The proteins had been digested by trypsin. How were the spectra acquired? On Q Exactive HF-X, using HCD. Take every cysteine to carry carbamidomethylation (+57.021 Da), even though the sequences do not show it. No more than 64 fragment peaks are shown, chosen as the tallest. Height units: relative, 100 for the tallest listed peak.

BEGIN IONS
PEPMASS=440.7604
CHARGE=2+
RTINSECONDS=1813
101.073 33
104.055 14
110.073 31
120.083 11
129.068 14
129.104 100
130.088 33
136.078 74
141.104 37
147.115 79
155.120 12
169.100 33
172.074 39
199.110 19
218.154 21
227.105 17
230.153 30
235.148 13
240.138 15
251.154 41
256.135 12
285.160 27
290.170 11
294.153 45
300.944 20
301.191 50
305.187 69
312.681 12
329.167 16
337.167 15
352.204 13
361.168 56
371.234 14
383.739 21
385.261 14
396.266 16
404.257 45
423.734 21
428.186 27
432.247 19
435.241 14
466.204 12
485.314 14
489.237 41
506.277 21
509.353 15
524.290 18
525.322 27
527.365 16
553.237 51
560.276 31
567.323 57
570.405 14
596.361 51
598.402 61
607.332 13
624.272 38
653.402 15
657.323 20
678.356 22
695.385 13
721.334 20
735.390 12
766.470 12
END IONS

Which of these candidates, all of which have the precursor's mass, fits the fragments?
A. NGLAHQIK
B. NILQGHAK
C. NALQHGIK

A, that is, NGLAHQIK.

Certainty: 98%
Marked peaks:
mz,ion
101.073,imm(Q)
110.073,imm(H)
129.104,y1-H2O
130.088,y1-NH3
147.115,y1
172.074,b2
285.160,b3
290.170,y5-NH3++
337.167,internal-AHQ
371.234,y3-NH3
383.739,y7++
432.247,prec-NH3++
525.322,y4
596.361,y5
766.470,y7